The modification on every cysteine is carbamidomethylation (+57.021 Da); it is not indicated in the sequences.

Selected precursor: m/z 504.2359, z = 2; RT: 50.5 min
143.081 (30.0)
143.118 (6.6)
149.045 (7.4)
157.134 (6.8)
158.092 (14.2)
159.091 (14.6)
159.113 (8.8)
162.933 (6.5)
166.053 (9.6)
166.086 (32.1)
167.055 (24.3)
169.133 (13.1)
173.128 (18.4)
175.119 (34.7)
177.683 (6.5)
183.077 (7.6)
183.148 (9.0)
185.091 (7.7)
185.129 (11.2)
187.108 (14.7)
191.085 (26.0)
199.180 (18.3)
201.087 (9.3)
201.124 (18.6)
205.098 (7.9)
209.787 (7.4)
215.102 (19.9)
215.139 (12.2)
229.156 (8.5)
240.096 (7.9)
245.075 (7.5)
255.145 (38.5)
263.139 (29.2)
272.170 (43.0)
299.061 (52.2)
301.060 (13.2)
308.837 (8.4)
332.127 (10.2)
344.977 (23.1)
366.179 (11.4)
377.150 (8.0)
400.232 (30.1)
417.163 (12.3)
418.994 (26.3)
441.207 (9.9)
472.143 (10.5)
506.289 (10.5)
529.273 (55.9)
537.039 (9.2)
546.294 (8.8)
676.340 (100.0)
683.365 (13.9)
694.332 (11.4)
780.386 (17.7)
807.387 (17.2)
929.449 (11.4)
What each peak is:
- y1-NH3, 158.092
- y1, 175.119
- b2-H2O, 183.077
- b2, 201.087
- y2-NH3, 255.145
- y2, 272.170
- b3, 332.127
- y3, 400.232
- y4, 529.273
- y5, 676.340
- y6, 807.387
Potential peptides:
#1 [+42.0106]-ASMFEQPR (near certain, 99%)
Calculated mass: 1006.4542 Da | Share of listed intensity explained: 36% | Backbone bonds with an ion: 6 of 7 | From protein: T-complex protein 1 subunit alpha (MMYC01_207172, A0A175VZS3) | Location: 2-9 | Protein's organism: Madurella mycetomatis | Precursor neutral mass: 1006.457 Da

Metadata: The sample is from Madurella mycetomatis. Recorded for this sample: strain: MM55; material: mycelia; treatment: iron limitation; time: 7 days; medium: iron-deplete yeast nitrogen base with glucose and glutamine, pH 6.5; extract: SDS lysate, FASP tryptic digest. For digestion, trypsin was used. Instrument: Q Exactive; fragmentation: HCD.